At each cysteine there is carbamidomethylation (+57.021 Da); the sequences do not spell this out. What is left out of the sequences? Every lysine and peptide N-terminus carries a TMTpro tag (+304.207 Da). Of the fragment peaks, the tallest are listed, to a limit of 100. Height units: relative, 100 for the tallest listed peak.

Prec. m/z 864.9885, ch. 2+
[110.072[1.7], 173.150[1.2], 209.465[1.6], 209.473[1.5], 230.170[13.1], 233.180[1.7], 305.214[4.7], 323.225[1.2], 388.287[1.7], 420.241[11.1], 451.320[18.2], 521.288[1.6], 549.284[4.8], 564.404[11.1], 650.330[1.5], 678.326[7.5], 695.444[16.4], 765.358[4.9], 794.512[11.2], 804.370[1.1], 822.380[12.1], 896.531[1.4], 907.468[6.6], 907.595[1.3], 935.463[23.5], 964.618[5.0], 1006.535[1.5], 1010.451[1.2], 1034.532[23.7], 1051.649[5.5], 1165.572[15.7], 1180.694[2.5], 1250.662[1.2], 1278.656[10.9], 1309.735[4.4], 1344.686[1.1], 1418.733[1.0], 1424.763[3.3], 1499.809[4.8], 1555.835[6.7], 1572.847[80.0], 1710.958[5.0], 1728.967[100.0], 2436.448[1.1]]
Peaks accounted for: tag ion 305.214, b1 420.241, y1 451.320, a2 521.288, b2 549.284, y2 564.404, a3 650.330, b3 678.326, y3 695.444, b4 765.358, y4 794.512, b5-H2O 804.370, b5 822.380, a6 907.468, y5 907.595, b6 935.463, y6 964.618, a7 1006.535, b7 1034.532, y7 1051.649, b8 1165.572, y8 1180.694, a9 1250.662, b9 1278.656, y9 1309.735, prec 1728.967
Leading candidate: DEESGIVMLK [firm, 99%]
Formula: C63[13C]14H131N13[15N]4O24S
Mass error: -0.0 ppm
Protein's organism: Python bivittatus
Residues whose order the peaks leave open: none

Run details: Source organism: Python bivittatus. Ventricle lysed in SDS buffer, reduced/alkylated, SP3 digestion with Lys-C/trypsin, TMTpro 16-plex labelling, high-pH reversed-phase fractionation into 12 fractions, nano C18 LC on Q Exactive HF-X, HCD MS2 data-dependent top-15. The sample: material: heart ventricle tissue; mixed: pooled feeding timepoints (TMT multiplex). For digestion, trypsin was used. What were the spectra measured on? Q Exactive HF-X. These are deconvoluted peaks, so an ion of higher charge, the precursor included, can appear at its 1+ m/z.